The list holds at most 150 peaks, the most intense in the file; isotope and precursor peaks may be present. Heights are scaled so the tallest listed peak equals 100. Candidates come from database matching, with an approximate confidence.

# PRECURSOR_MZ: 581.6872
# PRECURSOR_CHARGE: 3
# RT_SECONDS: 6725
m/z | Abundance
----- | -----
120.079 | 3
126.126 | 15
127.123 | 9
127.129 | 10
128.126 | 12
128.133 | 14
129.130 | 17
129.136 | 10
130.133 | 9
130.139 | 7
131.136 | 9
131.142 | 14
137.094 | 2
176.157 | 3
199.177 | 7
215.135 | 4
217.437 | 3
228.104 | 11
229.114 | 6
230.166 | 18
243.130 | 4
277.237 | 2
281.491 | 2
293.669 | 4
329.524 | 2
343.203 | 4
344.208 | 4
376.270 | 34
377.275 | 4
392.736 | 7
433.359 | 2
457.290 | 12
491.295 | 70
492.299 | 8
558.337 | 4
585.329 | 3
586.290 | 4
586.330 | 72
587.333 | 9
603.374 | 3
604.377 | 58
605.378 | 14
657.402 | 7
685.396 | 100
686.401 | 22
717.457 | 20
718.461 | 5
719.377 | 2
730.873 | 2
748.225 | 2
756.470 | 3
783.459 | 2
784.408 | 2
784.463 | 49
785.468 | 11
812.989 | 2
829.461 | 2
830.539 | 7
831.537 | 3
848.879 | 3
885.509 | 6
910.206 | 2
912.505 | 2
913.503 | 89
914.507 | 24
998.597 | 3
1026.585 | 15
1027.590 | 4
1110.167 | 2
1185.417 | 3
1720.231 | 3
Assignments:
  376.270 y1
  491.295 y2
  604.377 y3
  717.457 y4
  830.539 y5
  457.290 b2
  586.330 b3
  685.396 b4
  784.463 b5
  913.503 b6
  1026.585 b7
  558.337 a3
  657.402 a4
  756.470 a5
  885.509 a6
  998.597 a7
  215.135 int(IE-CO)
  229.114 int(EV)
  243.130 int(IE)
  230.166 whole tag
  126.126 reporter ion
  127.123 reporter ion
  127.129 reporter ion
  128.126 reporter ion
  128.133 reporter ion
  129.130 reporter ion
  129.136 reporter ion
  130.133 reporter ion
  130.139 reporter ion
  131.136 reporter ion
  131.142 reporter ion
  377.275 y1 isotope
  492.299 y2 isotope
  587.333 b3 isotope
  605.378 y3 isotope
  686.401 b4 isotope
  718.461 y4 isotope
  785.468 b5 isotope
  831.537 y5 isotope
  914.507 b6 isotope
  1027.590 b7 isotope
Top candidate: [+229.1629]-NIEVVELLLDK[+229.1629]
Est. probability: 99%
Theoretical neutral mass: 1742.0595 Da | Mass error: -11.3 ppm | Share of listed intensity explained: 89% | Neutral mass: 1742.040 Da | Order taken from the database: N1-I2

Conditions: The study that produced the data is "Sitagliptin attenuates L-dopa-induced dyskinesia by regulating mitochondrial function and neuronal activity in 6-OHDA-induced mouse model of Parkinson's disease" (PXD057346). Source species: Mus musculus. Sample details: run type: fraction series; material: striatum; mixed conditions: vehicle + L-dopa and sitagliptin + L-dopa; fraction: fraction 07. Digestion was done with trypsin. These are HCD spectra acquired on Orbitrap Exploris 240.